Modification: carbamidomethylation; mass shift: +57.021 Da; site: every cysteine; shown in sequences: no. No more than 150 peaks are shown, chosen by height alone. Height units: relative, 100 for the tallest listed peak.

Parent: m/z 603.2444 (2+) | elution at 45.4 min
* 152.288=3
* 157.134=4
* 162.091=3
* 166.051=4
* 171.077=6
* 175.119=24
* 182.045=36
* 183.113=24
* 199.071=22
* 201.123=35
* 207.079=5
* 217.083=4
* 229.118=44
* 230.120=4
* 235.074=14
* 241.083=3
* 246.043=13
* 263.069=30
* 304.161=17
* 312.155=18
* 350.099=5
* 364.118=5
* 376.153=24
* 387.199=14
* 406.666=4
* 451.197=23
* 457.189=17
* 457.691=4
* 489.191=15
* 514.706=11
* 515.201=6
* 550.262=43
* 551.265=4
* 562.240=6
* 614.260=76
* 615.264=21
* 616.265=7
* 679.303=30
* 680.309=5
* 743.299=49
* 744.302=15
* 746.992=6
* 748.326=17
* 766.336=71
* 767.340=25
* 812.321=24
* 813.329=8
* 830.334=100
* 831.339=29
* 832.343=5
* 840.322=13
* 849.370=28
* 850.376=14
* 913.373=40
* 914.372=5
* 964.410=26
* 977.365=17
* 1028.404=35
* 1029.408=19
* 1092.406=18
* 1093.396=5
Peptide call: LDM[+15.9949]SEYM[+15.9949]ER - 99%
Modified residues: oxidation on M3 and oxidation on M7
Monoisotopic mass: 1204.4740 Da
Bonds covered: 8 of 8
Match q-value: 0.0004
Peak assignments: 175.119 y1, 304.161 y2, 451.197 y3, 614.260 y4, 743.299 y5, 830.334 y6, 977.365 y7, 489.191 y7^2+, 1092.406 y8, 229.118 b2, 376.153 b3, 387.199 y3-CH4SO, 550.262 y4-CH4SO, 679.303 y5-CH4SO, 766.336 y6-CH4SO, 812.321 y6-H2O, 406.666 y6-H2O^2+, 913.373 y7-CH4SO, 457.189 y7-CH4SO^2+, 1028.404 y8-CH4SO, 312.155 b3-CH4SO, 201.123 a2, 199.071 int. SE-H2O, 207.079 int. M[+15.9949]S-CO, 217.083 int. SE, 235.074 int. M[+15.9949]S, 263.069 int. DM[+15.9949], 350.099 int. DM[+15.9949]S, 364.118 int. M[+15.9949]SE, 230.120 b2 iso1, 457.691 y7-CH4SO^2+ iso1, 551.265 y4-CH4SO iso1, 615.264 y4 iso1, 616.265 y4 iso2, 680.309 y5-CH4SO iso1, 744.302 y5 iso1, 767.340 y6-CH4SO iso1, 813.329 y6-H2O iso1, 831.339 y6 iso1, 832.343 y6 iso2, 914.372 y7-CH4SO iso1, 1029.408 y8-CH4SO iso1

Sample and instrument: Experimental condition: organism: Trichodesmium; material: colonies of mixed morphology; setting: open ocean surface, subtropical Atlantic; extract: SDS protein extract, tryptic digest. The digestion used trypsin. Instrument | Q Exactive HF.